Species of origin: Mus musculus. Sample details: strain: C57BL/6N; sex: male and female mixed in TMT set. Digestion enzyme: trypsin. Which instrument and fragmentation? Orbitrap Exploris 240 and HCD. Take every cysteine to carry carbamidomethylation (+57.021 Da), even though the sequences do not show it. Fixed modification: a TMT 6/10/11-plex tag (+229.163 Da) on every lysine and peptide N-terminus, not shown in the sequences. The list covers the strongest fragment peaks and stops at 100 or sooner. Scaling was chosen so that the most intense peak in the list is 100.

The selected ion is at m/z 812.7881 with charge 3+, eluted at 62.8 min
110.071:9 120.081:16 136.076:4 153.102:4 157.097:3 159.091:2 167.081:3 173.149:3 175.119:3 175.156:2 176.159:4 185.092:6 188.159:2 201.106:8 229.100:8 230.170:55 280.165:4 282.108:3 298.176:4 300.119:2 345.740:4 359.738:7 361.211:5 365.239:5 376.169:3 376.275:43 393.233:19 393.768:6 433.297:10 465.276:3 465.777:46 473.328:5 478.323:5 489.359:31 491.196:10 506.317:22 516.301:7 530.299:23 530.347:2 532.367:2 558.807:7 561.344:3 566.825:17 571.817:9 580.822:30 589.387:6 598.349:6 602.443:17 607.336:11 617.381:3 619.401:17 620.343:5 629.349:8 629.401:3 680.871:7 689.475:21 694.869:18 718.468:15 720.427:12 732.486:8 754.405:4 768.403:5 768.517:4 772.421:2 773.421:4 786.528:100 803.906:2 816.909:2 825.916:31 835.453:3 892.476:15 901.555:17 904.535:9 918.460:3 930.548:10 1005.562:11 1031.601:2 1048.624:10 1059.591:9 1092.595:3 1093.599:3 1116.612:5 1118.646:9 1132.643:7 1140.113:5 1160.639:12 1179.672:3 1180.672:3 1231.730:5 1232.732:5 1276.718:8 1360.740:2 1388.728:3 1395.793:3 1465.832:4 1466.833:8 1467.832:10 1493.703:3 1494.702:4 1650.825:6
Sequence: MKPDETPMFDPSLLK (very strong, 99%)
Modified residues: only the fixed ones | Precursor error: +0.5 ppm | Share of listed intensity explained: 67% | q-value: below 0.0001 | Protein match: Glucosamine 6-phosphate N-acetyltransferase (Gnpnat1, Q9JK38) | Location: 1-15
Marked peaks:
- 120.081: imm. F
- 157.097: int. PS-CO
- 167.081: int. PS-H2O
- 185.092: int. PS
- 201.106: int. PM-CO
- 229.100: int. PM
- 230.170: cleaved tag
- 280.165: int. PSL-H2O
- 282.108: int. DPS-H2O
- 298.176: int. PSL
- 300.119: int. DPS
- 359.738: b2++
- 361.211: b1
- 376.169: int. PMF
- 376.275: y1
- 393.768: y5++
- 465.777: b4++
- 489.359: y2
- 491.196: int. PMFD
- 516.301: y7-NH3++
- 530.299: b5++
- 571.817: b6-H2O++
- 580.822: b6++
- 602.443: y3
- 620.343: b7-H2O++
- 629.349: b7++
- 680.871: y10-NH3++
- 689.475: y4
- 694.869: b8++
- 718.468: b2
- 768.403: b9++
- 768.517: y5-H2O
- 786.528: y5
- 816.909: b10-H2O++
- 825.916: b10++
- 901.555: y6
- 930.548: b4
- 1031.601: y7-NH3
- 1048.624: y7
- 1059.591: b5
- 1132.643: a6
- 1160.639: b6
- 1179.672: y8
- 1180.672: y8 iso1
- 1276.718: y9
- 1360.740: y10-NH3
- 1388.728: b8
- 1650.825: b10
Likely also present: YIIIGDMGVGK, charge 2, m/z 812.48; its peaks: y2 433.297, b2 506.317, y3 532.367, y4 589.387, b3 619.401, y5 720.427, b4 732.486, y6 835.453, y7 892.476, b6 904.535, y8 1005.562, b8 1092.595, y9 1118.646, y10 1231.730